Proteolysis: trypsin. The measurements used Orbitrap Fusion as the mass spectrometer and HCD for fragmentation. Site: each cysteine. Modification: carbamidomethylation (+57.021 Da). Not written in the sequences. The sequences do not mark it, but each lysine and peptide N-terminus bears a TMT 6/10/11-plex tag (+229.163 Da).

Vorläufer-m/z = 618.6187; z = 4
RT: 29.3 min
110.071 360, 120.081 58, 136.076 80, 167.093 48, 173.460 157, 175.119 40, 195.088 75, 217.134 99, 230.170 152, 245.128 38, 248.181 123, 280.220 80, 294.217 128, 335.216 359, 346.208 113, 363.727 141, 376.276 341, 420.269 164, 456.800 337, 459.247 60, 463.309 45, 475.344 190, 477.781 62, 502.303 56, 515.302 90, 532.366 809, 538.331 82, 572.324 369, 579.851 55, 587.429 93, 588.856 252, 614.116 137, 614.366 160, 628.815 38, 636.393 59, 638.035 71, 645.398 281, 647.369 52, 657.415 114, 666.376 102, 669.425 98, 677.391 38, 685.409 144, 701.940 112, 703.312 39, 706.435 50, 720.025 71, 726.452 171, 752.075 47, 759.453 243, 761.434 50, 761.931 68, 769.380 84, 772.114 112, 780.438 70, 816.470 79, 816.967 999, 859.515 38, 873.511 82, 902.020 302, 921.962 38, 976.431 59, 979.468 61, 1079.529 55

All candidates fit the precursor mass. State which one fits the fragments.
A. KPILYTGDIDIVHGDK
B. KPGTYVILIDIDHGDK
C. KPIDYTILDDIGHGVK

C: KPIDYTILDDIGHGVK.

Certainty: 0.99
Explained peaks:
| m/z | ion |
|---|---|
| 110.071 | Imm-H |
| 136.076 | Imm-Y |
| 167.093 | internal-GH-28 |
| 195.088 | internal-GH |
| 230.170 | whole tag |
| 294.217 | b1^2 |
| 335.216 | y4^2 |
| 363.727 | y5^2 |
| 376.276 | y1 |
| 420.269 | y6^2 |
| 456.800 | b4^2 |
| 475.344 | y2 |
| 477.781 | y7^2 |
| 532.366 | y3 |
| 538.331 | b5^2 |
| 579.851 | b6-18^2 |
| 587.429 | b1 |
| 588.856 | b6^2 |
| 614.116 | precursor-18^4 |
| 614.366 | precursor-17^4 |
| 636.393 | b7-18^2 |
| 645.398 | b7^2 |
| 647.369 | b13^3 |
| 666.376 | b14^3 |
| 669.425 | y4 |
| 701.940 | b8^2 |
| 726.452 | y5 |
| 759.453 | b9^2 |
| 780.438 | y12^2 |
| 816.967 | b10^2 |
| 873.511 | b11^2 |
| 902.020 | b12^2 |